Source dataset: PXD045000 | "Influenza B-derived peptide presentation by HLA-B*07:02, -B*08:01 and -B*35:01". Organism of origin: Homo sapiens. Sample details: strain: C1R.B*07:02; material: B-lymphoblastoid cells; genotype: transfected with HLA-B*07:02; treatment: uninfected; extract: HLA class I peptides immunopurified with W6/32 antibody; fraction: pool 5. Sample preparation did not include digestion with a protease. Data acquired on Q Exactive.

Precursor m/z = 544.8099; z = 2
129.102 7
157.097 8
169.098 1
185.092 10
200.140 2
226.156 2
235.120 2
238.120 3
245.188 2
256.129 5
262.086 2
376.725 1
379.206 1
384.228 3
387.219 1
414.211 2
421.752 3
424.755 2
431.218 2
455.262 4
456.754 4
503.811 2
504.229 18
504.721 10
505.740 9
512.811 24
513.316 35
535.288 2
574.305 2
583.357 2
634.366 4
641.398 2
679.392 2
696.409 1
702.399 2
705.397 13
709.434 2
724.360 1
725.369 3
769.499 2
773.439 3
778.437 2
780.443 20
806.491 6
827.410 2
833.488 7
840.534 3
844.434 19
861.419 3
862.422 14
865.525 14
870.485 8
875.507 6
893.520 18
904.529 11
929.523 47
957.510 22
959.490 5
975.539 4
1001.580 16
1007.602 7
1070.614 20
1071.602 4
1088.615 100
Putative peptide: SPAKAKNM(+15.99)IL (confident)
Formula: C47H85N13O14S; Matched intensity: 58%; Bonds covered: 8 of 9; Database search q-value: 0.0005; Protein match: Sulfate transporter (SLC26A2, P50443); Position in protein: 81-90; Measured neutral mass: 1087.605 Da; Stretches of unproven order: N7-M8
Peak assignments:
157.097 → a2
185.092 → b2
238.120 → b3-H2O
245.188 → y2
256.129 → b3
384.228 → b4
414.211 → b8-NH3^2
455.262 → b5
512.811 → precursor-CH4SO^2
583.357 → b6
634.366 → y5
641.398 → y6-CH4SO
679.392 → b7-H2O
705.397 → y6
769.499 → y7-CH4SO
827.410 → b8-NH3
833.488 → y7
840.534 → y8-CH4SO
844.434 → b8
893.520 → b9-CH4SO
904.529 → y8
929.523 → a9
957.510 → b9
1001.580 → y9
1088.615 → precursor